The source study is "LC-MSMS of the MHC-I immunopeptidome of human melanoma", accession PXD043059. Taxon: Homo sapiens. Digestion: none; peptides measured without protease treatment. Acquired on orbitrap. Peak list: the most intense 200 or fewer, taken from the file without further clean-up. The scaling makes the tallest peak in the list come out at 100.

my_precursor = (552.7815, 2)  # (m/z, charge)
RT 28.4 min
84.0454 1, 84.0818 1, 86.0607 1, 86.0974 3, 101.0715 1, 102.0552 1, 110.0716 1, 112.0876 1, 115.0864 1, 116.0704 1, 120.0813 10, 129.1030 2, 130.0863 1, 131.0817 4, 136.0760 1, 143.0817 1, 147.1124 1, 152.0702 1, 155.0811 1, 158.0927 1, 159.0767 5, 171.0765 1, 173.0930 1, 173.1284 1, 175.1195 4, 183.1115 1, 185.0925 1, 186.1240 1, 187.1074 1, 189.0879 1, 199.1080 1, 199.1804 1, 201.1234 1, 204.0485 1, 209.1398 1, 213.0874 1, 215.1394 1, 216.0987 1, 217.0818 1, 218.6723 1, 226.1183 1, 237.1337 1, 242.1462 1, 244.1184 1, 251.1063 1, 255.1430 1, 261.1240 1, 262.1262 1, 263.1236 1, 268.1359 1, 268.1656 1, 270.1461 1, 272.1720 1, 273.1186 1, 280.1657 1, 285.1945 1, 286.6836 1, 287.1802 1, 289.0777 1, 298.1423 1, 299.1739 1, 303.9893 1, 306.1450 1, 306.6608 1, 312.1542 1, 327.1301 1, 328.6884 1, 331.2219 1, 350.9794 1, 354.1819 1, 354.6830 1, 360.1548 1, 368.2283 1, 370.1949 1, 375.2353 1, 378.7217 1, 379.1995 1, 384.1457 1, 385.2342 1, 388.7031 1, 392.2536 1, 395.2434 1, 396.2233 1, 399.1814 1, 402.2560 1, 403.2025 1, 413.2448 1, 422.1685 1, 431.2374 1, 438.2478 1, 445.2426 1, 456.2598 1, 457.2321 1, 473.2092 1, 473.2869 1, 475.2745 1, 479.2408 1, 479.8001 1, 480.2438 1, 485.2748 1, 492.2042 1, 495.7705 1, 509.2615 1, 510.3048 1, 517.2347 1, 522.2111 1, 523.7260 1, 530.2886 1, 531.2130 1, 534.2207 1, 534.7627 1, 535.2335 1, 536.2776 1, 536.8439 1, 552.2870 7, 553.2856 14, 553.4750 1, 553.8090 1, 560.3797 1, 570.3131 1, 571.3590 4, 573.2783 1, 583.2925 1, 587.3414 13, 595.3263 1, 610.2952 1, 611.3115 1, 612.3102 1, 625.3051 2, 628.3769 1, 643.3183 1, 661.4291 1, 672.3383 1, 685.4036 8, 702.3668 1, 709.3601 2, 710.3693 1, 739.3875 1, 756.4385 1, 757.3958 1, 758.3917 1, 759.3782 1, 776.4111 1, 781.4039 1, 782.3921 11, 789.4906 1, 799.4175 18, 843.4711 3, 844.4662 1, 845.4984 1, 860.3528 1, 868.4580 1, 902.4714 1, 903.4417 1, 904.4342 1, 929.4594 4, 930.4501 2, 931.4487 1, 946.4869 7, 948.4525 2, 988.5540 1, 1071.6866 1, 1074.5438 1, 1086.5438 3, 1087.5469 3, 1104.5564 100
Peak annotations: 112.0876 [imm(R-17)], 120.0813 [imm(F)], 131.0817 [a2], 158.0927 [y1-17], 159.0767 [b2], 175.1195 [y1], 306.1450 [b3], 327.1301 [PDN internal], 331.2219 [y2], 360.1548 [FPD internal], 385.2342 [y3-17], 402.2560 [y3], 403.2025 [b4], 509.2615 [y9^2], 570.3131 [y5-17], 587.3414 [y5], 625.3051 [PDNAAR internal], 702.3668 [y6], 781.4039 [y7-18], 782.3921 [y7-17], 799.4175 [y7], 929.4594 [y8-17], 930.4501 [b9], 931.4487 [b9 13C], 946.4869 [y8], 1104.5564 [prec]
Candidate peptides: {"SAFPDNAARR": "fairly high"}
Mods: none
Error: +1.1 ppm
Backbone bonds with an ion: 8 of 9
Protein: TNF receptor-associated factor 2 (TRAF2, Q12933)
Location: 89-98
Taxon: Homo sapiens